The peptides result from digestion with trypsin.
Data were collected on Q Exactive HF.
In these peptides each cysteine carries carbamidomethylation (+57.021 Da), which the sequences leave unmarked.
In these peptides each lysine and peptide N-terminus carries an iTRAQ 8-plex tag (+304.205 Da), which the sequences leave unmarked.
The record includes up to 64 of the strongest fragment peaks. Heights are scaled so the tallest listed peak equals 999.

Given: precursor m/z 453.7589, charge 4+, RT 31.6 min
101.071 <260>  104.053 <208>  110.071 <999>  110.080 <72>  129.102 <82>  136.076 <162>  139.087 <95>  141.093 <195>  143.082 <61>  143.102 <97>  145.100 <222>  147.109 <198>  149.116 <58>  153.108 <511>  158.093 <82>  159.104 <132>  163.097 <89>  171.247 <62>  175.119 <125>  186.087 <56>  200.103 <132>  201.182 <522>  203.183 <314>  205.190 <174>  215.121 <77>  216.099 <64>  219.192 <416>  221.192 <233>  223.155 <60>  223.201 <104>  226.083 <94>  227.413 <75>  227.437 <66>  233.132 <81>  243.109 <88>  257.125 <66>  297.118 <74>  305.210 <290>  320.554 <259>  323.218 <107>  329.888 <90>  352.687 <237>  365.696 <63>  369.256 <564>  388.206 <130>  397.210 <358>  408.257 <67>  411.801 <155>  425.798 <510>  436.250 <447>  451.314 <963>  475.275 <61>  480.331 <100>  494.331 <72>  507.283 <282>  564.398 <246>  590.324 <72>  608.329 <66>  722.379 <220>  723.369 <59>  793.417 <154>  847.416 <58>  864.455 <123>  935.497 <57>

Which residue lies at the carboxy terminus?
Lysine, i.e. K.

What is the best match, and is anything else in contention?
MATNAAAQNAIK (secure, 99%)

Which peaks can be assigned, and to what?
imm(Q) = 101.07; imm(M) = 104.05; int. NAA = 257.13; whole tag = 305.21; a1 = 408.26; b1 = 436.25; y1 = 451.31; b2 = 507.28; y2 = 564.40; b3-H2O = 590.32; b3 = 608.33; b4 = 722.38; b5 = 793.42; b6-NH3 = 847.42; b6 = 864.46; b7 = 935.50

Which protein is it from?
Talin 1 (TLN1, A0A452DTD0), residues 916 to 927; it is shared, with other genes numbering 1.

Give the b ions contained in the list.
b1, b2, b3, b4, b5, b6 and b7.